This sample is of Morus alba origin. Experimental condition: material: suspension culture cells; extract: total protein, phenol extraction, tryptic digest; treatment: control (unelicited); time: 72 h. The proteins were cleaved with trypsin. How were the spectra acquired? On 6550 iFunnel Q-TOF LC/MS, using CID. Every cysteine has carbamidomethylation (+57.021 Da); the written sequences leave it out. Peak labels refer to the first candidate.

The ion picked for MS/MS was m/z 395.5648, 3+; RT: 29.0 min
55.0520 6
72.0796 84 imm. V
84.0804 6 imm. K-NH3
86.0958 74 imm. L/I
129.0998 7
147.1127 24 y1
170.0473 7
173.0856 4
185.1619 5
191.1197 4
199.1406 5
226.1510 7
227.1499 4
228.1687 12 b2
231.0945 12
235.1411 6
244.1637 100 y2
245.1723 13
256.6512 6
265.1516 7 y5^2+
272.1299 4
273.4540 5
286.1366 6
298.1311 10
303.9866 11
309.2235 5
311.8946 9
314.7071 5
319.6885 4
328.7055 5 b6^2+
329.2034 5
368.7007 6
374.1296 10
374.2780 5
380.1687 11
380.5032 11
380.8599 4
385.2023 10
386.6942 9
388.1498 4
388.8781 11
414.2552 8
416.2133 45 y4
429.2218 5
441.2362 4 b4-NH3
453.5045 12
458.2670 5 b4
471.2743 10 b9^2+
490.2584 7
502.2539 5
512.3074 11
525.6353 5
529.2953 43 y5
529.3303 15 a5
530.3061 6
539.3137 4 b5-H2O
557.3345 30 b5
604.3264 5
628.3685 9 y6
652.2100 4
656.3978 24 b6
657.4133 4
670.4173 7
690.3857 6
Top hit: VKTEVVIGDPK
Match confidence: probable
Chemical formula: C53H93N13O17
Calculated mass: 1183.6812 Da
Precursor mass error: -7.3 ppm
Cleavages seen: 7 of 10
Order not shown by the fragments: V1-K2, T3-E4, G8-D9